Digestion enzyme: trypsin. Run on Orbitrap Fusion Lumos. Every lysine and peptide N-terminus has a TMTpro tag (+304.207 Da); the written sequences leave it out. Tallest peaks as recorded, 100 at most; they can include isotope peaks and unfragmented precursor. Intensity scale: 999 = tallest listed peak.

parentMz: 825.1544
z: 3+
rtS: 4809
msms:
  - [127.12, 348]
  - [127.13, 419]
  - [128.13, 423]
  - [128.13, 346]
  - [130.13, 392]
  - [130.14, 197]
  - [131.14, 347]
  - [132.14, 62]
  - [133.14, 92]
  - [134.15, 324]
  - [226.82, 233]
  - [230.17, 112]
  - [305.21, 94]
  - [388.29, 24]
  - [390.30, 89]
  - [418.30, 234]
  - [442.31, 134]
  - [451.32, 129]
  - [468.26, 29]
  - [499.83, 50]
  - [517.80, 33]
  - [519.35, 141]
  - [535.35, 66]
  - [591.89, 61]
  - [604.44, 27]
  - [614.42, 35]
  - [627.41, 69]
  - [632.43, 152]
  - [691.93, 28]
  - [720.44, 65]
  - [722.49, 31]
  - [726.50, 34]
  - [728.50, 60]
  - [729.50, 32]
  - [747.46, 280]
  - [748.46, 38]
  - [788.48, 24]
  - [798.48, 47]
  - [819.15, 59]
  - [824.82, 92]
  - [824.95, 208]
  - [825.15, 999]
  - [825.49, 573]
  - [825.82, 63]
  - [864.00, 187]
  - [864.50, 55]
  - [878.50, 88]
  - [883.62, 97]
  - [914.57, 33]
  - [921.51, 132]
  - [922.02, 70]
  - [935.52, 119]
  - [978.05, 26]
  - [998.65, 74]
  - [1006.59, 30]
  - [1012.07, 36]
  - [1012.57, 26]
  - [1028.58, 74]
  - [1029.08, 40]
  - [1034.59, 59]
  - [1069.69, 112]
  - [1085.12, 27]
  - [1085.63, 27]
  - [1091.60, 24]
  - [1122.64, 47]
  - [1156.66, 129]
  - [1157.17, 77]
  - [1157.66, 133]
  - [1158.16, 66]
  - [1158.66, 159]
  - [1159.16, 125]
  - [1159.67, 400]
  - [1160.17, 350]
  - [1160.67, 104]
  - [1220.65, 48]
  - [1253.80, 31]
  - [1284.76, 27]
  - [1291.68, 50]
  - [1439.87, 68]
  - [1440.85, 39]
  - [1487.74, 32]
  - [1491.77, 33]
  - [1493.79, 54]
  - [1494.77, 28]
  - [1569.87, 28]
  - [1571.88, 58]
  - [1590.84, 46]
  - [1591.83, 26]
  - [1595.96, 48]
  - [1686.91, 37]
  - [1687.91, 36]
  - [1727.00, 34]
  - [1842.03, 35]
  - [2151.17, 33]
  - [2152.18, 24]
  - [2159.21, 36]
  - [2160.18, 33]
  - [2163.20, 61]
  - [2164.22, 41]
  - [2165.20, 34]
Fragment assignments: 451.32 = y1 +K, 883.62 = y2 +K, 442.31 = y2^2+, 998.65 = y3 +D, 499.83 = y3^2+, 1069.69 = y4 +A, 535.35 = y4^2+, 591.89 = y5^2+ +I, 1253.80 = y6 +A, 627.41 = y6^2+, 691.93 = y7^2+ +E, 1439.87 = y8 +G, 720.44 = y8^2+, 1595.96 = y10 +GV, 798.48 = y10^2+, 1727.00 = y11 +M, 864.00 = y11^2+, 1842.03 = y12 +N[+0.9840], 921.51 = y12^2+, 978.05 = y13^2+ +L, 1028.58 = y14^2+ +T, 418.30 = b1 +I, 519.35 = b2 +T, 632.43 = b3 +L, 747.46 = b4 +N[+0.9840], 878.50 = b5 +M, 935.52 = b6 +G, 1034.59 = b7 +V, 1091.60 = b8 +G, 1220.65 = b9 +E, 1291.68 = b10 +A, 1590.84 = b13 +IAD, 1012.07 = b14^2+ +K, 614.42 = b3-H2O, 390.30 = a1, 604.44 = a3, 1006.59 = a7, 819.15 = p-H2O^3+, 825.15 = p^3+, 305.21 = tag ion, 127.12 = reporter ion, 127.13 = reporter ion, 128.13 = reporter ion, 128.13 = reporter ion, 130.13 = reporter ion, 130.14 = reporter ion, 131.14 = reporter ion, 132.14 = reporter ion, 133.14 = reporter ion, 134.15 = reporter ion, 748.46 = b4 M+1, 825.49 = p^3+ M+1, 825.82 = p^3+ M+2, 864.50 = y11^2+ M+1, 922.02 = y12^2+ M+1, 1012.57 = b14^2+ M+1, 1029.08 = y14^2+ M+1
Potential peptides:
1. ITLN[+0.9840]MGVGEAIADKK (0.99)
Calculated mass: 2472.4443 Da; Precursor mass error: -1.2 ppm; Share of listed intensity explained: 71%; Backbone bonds with an ion: 14 of 14; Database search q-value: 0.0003; Measured neutral mass: 2472.441 Da; Residues the ladder does not order: none